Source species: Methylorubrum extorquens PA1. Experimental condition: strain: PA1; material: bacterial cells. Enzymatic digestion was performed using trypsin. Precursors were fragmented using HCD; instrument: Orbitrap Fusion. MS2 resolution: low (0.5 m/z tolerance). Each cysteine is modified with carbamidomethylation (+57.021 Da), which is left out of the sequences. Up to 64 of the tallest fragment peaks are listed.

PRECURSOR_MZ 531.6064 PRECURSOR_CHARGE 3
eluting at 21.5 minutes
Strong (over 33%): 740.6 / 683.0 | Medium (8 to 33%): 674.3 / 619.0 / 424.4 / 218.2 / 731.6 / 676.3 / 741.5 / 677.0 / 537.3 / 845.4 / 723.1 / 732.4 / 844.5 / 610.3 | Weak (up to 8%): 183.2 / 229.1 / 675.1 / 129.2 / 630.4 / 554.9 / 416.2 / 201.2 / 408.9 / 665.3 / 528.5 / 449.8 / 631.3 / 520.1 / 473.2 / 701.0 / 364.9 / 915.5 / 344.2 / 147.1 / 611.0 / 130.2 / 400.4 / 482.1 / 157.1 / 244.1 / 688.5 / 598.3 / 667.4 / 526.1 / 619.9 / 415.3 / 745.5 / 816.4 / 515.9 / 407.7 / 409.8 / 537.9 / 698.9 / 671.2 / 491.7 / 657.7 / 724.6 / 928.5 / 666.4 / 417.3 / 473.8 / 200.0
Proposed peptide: IDQYQEERDRLK
Match confidence: 0.99
Modified residues: none; Elemental formula: C67H109N21O24; Calculated mass: 1591.7954 Da; Error: +1.2 ppm; Matched intensity: 55%; Backbone bonds with an ion: 9 of 11; Source protein: Cyclic nucleotide-binding domain-containing protein (eshA, A0A1P8QJB3); Protein's organism: Methylorubrum extorquens; Residues the ladder does not order: E7-D9
Annotated peaks: 147.1 [y1], 201.2 [a2], 229.1 [b2], 408.9 [y6^2], 416.2 [y3], 417.3 [y3+i], 473.2 [y7^2], 520.1 [b4], 537.3 [y8^2], 610.3 [y9-17^2 or y9-18^2], 619.0 [y9^2], 630.4 [b5-18], 667.4 [b10^2], 674.3 [y10-17^2 or y10-18^2], 683.0 [y10^2], 731.6 [y11-18^2], 740.6 [y11^2], 816.4 [y6]